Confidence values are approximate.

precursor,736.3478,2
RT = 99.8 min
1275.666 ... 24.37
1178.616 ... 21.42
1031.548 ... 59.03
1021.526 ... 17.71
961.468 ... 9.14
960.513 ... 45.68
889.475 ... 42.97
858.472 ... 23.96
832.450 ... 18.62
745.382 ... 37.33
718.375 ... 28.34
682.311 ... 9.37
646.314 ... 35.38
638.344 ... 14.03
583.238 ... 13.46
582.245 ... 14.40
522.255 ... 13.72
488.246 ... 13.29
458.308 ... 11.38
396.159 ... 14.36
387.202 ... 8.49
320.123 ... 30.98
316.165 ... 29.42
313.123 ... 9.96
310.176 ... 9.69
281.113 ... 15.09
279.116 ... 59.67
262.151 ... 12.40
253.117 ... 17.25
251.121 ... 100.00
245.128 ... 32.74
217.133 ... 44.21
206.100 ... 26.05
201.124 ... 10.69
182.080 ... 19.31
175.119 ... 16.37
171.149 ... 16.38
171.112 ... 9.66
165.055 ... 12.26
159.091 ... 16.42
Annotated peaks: 745.382 y7, 646.314 y6, 320.123 b3, 858.472 y8, 1021.526 y9, 175.119 y1, 488.246 y4, 262.151 y2
Best candidate: DGFMYLVGTPESR 99%
Modifications: none
Bonds covered: 8 of 12
Source protein: Fused 3-hydroxybutyryl-CoA epimerase and delta(3)-cis-delta(2)-trans-enoyl-CoA isomerase and enoyl-CoA hydratase 3-hydroxyacyl-CoA dehydrogenase (fadB, Q1LM92)
Species: Cupriavidus metallidurans
Residues whose order the peaks leave open: D1-F3, G8-T9, P10-E11

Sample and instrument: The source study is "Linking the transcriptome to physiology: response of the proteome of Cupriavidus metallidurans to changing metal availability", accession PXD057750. The biological material was derived from Cupriavidus metallidurans CH34. Experimental condition: medium: Tris-buffered mineral salt medium with sodium gluconate. The enzyme used for digestion was trypsin. Setup: Orbitrap Exploris 480, HCD.